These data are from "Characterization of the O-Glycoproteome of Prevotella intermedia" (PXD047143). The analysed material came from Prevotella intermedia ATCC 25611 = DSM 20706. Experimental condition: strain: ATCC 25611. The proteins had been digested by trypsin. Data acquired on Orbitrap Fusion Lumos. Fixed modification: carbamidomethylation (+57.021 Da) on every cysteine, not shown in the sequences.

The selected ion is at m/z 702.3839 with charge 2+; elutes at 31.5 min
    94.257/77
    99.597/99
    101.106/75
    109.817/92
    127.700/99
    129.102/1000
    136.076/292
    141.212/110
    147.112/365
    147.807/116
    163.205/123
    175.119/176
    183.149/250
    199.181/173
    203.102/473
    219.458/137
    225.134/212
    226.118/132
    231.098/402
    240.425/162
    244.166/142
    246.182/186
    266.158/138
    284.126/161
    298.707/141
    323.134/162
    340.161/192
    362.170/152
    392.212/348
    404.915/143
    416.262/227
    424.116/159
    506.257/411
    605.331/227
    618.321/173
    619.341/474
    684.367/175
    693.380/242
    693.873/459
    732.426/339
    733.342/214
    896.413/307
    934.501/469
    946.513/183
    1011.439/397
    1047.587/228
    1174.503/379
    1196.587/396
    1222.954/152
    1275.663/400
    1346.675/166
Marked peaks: 147.112 = y1; 392.212 = y4; 506.257 = y5; 619.341 = y6; 732.426 = y7; 934.501 = y8; 1047.587 = y9; 1275.663 = y11; 129.102 = y1-H2O; 225.134 = b2-H2O; 226.118 = b2-NH3; 340.161 = b3-NH3; 101.106 = a1; 693.380 = parent-H2O 2+; 693.873 = parent-NH3 2+
Ranking:
#1 KNNLW(+15.99)ILNSGTK | 0.90
Formula: C62H102N18O19 | Matched intensity: 43% | Bonds covered: 8 of 11 | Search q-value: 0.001 | Precursor neutral mass: 1402.753 Da | Stretches of unproven order: S9-T11